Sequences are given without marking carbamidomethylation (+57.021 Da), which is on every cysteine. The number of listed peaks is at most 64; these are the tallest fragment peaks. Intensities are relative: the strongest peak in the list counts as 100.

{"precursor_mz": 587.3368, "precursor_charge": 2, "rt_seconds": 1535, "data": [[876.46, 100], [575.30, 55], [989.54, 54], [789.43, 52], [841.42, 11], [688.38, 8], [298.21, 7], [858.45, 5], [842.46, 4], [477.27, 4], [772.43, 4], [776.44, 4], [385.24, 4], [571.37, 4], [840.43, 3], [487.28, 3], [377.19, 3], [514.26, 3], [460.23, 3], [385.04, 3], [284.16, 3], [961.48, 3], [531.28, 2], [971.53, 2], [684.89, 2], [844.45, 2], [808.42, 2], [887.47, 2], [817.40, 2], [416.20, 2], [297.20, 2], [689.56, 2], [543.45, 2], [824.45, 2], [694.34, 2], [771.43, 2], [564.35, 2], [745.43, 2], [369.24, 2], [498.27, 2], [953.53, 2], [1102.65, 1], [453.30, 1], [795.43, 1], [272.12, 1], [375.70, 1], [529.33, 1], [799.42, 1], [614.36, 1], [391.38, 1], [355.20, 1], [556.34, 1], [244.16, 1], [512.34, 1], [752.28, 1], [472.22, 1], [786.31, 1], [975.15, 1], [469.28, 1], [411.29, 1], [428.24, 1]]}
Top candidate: ALLSTLPTTEK
Probability: 0.99
Matched intensity: 72%
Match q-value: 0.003
Species: Periconia digitata
Neutral mass: 1172.659 Da
Order not shown by the fragments: A1-L2, P7-K11
Assigned peaks:
b3 298.21
b4 385.24
y4-H2O 460.23
y5 575.30
y6 688.38
y7 789.43
y8-H2O 858.45
y8 876.46
y9-H2O 971.53
y9 989.54

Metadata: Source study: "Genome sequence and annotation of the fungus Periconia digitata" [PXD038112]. This one is from Periconia digitata. The sample: strain: Y3 (CNCM I-4278); material: mycelium. Digestion was done with trypsin. Source instrument: timsTOF Pro.